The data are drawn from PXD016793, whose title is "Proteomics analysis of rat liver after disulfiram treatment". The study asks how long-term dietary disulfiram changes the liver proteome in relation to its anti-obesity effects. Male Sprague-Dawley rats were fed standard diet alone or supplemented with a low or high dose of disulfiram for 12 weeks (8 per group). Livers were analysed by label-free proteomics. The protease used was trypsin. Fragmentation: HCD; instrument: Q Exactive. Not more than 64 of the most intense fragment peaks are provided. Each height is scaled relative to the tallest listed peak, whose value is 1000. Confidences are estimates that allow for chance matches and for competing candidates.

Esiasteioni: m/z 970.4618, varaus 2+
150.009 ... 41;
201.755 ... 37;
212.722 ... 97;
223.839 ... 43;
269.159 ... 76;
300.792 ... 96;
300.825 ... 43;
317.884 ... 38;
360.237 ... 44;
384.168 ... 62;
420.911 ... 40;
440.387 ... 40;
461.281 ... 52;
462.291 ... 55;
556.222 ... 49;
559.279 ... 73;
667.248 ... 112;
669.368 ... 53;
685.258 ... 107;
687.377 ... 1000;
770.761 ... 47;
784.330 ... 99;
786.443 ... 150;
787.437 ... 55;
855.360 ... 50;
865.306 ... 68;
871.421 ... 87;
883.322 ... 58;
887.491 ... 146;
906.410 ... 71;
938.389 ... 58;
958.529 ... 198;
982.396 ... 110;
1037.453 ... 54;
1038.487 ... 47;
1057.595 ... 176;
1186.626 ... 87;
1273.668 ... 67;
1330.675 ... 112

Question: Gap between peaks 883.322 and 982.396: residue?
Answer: The observed gap, 99.074, agrees with the residue mass of valine (V), 99.068.

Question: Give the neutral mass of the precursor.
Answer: In daltons, 1938.909, from (m/z − 1.00728) × 2.

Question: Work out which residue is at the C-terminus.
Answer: Lysine, symbol K.

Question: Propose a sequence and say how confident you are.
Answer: (-17.03)-QSPGPC(+57.02)GSEVATVPETGRK
Confidence in the match: 0.99

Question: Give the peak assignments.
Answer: 360.24 [y3], 461.28 [y4], 667.25 [b7], 669.37 [y6-H2O], 687.38 [y6], 786.44 [y7], 865.31 [b9-H2O], 871.42 [y17^2+], 883.32 [b9], 887.49 [y8], 958.53 [y9], 982.40 [b10], 1057.60 [y10], 1273.67 [y12]